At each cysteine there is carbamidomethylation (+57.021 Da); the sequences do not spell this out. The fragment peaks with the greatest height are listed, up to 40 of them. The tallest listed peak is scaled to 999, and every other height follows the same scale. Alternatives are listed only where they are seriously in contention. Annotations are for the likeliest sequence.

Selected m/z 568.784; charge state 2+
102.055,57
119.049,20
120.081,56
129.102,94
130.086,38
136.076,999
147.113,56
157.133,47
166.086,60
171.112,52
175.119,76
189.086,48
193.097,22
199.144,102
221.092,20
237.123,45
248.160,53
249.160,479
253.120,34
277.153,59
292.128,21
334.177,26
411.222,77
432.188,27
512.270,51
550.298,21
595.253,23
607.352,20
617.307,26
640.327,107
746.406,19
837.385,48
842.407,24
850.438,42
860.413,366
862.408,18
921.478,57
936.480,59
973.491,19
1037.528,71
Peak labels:
147.113  y1 +K
248.160  y2 +T
411.222  y3 +Y
512.270  y4 +T
640.327  y6 +AG
860.413  y8 +GY
973.491  y9 +I
277.153  b2 +YI
334.177  b3 +G
129.102  y1-H2O
130.086  y1-NH3
842.407  y8-H2O
249.160  a2
171.112  int(IG)
193.097  int(GY-CO)
221.092  int(GY)
292.128  int(GYA)
136.076  imm(Y)
Plausible peptides: {"YIGYAGTYTK": 0.99}
Mods: none | Formula: C54H77N11O16 | Bond coverage: 8 of 9 | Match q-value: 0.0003

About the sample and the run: Organism(s): Bacillus amyloliquefaciens. The protease here was trypsin. The instrument in this experiment was Q Exactive.